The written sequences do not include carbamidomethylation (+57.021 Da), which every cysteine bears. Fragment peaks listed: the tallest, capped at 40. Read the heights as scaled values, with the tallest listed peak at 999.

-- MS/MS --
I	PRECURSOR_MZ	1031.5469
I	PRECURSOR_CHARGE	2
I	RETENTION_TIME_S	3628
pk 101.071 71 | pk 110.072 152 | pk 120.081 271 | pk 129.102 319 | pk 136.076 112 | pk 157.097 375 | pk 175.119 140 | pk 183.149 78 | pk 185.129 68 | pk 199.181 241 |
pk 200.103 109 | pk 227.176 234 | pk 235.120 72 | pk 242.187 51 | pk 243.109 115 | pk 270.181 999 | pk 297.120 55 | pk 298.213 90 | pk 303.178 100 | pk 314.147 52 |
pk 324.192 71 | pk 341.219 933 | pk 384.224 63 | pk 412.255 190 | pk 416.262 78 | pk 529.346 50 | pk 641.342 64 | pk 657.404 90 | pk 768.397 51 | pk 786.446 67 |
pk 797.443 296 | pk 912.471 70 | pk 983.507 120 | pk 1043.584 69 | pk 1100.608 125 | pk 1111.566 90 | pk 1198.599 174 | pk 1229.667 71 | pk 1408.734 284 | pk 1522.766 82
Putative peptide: (carb)-LLAAQNPLSQADRPHQLF (almost certain)
Elemental formula: C91H144N28O27; Monoisotopic mass: 2061.0756 Da; Precursor error: +1.8 ppm; Matched intensity: 74%; Bond coverage: 12 of 17; Protein match: Splicing factor 3B subunit 4 (SF3B4, Q15427); Location: 194-211; Order not fixed by the main ion series: P7-L8, P14-F18
Fragment matches: 101.07 imm. Q, 110.07 imm. H, 120.08 imm. F, 129.10 a1, 157.10 b1, 185.13 internal LA, 200.10 internal AQ, 235.12 internal PH, 242.19 a2, 243.11 internal QN, 270.18 b2, 314.15 internal AQN, 341.22 b3, 384.22 internal LAAQ, 412.26 b4, 641.34 y5, 797.44 y6, 912.47 y7, 983.51 y8, 1111.57 y9, 1198.60 y10, 1408.73 y12, 1522.77 y13

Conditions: Taxonomy: Homo sapiens. Experimental condition: clinical group: histologically normal; time: adult; material: monocytes; extract: basic reversed-phase peptide fractionation; method: basic reversed-phase fractionation, LTQ Orbitrap Velos; fraction: 01. Fragmentation was done with HCD.